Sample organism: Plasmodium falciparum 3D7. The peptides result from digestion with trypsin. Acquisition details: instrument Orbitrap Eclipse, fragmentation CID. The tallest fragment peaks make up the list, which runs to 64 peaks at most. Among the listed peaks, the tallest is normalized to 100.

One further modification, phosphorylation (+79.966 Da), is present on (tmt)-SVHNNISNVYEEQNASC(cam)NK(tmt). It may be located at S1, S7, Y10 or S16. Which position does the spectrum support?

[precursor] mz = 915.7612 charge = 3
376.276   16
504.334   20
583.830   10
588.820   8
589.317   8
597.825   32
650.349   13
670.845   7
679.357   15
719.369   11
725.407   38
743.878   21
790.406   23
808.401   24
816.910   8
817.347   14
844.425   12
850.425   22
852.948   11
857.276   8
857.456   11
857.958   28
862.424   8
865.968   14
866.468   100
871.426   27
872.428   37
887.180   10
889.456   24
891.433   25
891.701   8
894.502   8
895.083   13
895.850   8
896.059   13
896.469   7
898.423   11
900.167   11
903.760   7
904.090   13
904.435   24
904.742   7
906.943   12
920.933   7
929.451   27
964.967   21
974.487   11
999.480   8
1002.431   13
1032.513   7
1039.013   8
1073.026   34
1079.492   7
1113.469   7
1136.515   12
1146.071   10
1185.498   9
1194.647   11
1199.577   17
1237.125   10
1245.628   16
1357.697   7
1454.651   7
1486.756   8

Checked against b12^2 at 808.401, b13^2 at 872.428 and b14^2 at 929.451: S16 fits, no fit for Y10. Placement on S16 fits b9^2 at 597.825, b13^2 at 872.428 and b14^2 at 929.451; placement on S7 does not. It is S16, and not S1, that fits b9^2 at 597.825, b13^2 at 872.428 and b14^2 at 929.451. site: S16 | peptide: (tmt)-SVHNNISNVYEEQNAS(ph)C(cam)NK(tmt).

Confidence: high, 99%
Fragment matches:
ion	m/z
y1	376.276
b9-H2O^2	588.820
b9-NH3^2	589.317
b9^2	597.825
y3	650.349
b10-NH3^2	670.845
b10^2	679.357
y4-H3PO4	719.369
b11^2	743.878
y5-H3PO4	790.406
b12^2	808.401
y4	817.347
b13^2	872.428
b6	894.502
b14-NH3^2	920.933
b14^2	929.451
b15^2	964.967
b16-H3PO4^2	999.480
y6	1002.431
y7-H3PO4	1032.513
b17-H3PO4^2	1079.492
y7-NH3	1113.469
b18-H3PO4^2	1136.515
b18^2	1185.498
b9	1194.647
b10	1357.697
b11	1486.756